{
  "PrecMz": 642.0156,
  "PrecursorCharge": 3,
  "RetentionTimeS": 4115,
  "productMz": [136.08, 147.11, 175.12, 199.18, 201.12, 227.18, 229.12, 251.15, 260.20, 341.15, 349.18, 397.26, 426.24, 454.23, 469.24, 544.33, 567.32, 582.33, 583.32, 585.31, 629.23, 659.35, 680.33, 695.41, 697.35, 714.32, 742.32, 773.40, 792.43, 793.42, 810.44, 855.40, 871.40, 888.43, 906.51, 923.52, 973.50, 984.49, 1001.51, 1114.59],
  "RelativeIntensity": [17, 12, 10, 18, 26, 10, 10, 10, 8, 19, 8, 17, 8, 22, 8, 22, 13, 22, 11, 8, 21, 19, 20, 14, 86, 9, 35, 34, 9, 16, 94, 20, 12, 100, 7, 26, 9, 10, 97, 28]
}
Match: unknown
Observed mass: 1923.025 Da

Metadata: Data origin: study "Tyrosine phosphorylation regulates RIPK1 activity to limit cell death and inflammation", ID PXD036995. Sample: Homo sapiens. Recorded for this sample: strain: HEK293T; material: cells; genotype: overexpression of Flag-tagged human RIPK1; treatment: anti-Flag pull-down of Flag-RIPK1; extract: anti-Flag immunoprecipitate, in-gel tryptic digest. For digestion, trypsin was used. Note that the data were acquired on Orbitrap Fusion with HCD fragmentation.